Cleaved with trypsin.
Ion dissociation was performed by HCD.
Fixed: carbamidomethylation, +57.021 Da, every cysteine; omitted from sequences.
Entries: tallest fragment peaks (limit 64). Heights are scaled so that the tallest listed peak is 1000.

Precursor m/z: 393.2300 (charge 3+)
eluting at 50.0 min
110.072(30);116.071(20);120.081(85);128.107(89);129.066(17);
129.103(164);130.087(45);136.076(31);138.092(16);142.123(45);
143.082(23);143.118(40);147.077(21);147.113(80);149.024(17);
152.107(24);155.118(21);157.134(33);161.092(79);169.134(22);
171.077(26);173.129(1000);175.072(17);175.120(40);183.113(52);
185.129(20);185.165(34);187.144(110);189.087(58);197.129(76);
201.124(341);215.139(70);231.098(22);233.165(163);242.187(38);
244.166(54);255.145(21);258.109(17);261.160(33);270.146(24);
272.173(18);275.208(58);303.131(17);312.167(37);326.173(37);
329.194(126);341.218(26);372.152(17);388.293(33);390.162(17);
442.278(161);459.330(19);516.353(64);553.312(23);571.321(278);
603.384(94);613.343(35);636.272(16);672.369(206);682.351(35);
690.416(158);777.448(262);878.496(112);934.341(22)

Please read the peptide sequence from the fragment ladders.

The neutral mass is 1176.668 Da for the 3+ precursor at m/z 393.2300.

Start at 19.018 (water plus a proton) and follow the y series from the C-terminus:
y1 147.113: +128.095 = K
y2 275.208: +128.095 = K
y3 388.293: +113.085 = L/I
y4 459.330: +71.037 = A
y5 516.353: +57.023 = G
y6 603.384: +87.031 = S
y7 690.416: +87.032 = S
y8 777.448: +87.032 = S
y9 878.496: +101.048 = T
From the end of the y ladder to the whole peptide (MH+): 299.18 = possibly L/I + W

That gives [gap 299.18]TSSSGALKK; these steps do not settle the rest. Mass does not tell L from I, so L stands for either.

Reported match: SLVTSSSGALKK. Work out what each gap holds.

299.18: SLV, 299.185 by calculation
Whole peptide: calculated 1176.671 Da, measured 1176.668.

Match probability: 0.90
Peak annotations: 129.066 [int GA] | 129.103 [y1-18] | 130.087 [y1-17] | 147.077 [int SS-28] | 147.113 [y1] | 157.134 [int AL-28] | 161.092 [int TS-28] | 171.077 [int TS-18] | 173.129 [a2] | 175.072 [int SS] | 183.113 [b2-18] | 185.129 [int AL] | 189.087 [int TS] | 201.124 [b2] | 242.187 [int LK] | 275.208 [y2] | 303.131 [int SSGA] | 388.293 [y3] | 459.330 [y4] | 516.353 [y5] | 603.384 [y6] | 690.416 [y7] | 777.448 [y8] | 878.496 [y9]